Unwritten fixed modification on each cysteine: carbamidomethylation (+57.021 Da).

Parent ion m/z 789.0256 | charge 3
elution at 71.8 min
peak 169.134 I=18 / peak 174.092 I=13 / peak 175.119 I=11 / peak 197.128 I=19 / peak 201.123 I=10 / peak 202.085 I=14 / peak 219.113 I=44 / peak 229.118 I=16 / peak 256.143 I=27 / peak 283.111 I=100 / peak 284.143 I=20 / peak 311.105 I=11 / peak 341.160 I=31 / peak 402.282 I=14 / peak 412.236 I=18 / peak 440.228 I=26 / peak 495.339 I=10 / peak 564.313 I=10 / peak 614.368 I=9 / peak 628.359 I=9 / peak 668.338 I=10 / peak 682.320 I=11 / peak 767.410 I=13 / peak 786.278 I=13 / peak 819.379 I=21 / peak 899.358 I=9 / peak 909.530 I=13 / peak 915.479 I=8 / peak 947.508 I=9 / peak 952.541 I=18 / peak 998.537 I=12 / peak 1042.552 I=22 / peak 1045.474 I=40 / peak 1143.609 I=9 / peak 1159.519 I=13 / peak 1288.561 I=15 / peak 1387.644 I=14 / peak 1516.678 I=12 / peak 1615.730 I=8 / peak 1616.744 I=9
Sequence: M[Oxidation]YPWGVVEVENPEHCDFIK, probability 0.99
Modifications: oxidation on M1 | Monoisotopic mass: 2364.0555 Da | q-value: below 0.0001 | Species: Dreissena polymorpha | Measured neutral mass: 2364.055 Da
Peak labels:
682.320  y5
819.379  y6
1045.474  y8
1159.519  y9
1288.561  y10
1387.644  y11
1516.678  y12
1615.730  y13
311.105  b2
283.111  a2
341.160  internal-PWG
440.228  internal-PWGV
668.338  internal-PWGVVE
1616.744  y13 isotope

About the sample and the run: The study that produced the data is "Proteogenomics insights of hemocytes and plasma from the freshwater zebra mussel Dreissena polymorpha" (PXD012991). Species sampled: Dreissena polymorpha. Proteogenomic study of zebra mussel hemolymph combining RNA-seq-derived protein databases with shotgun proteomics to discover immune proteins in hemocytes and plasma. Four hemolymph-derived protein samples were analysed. Proteins were subjected to digestion with trypsin. Measured on Q Exactive.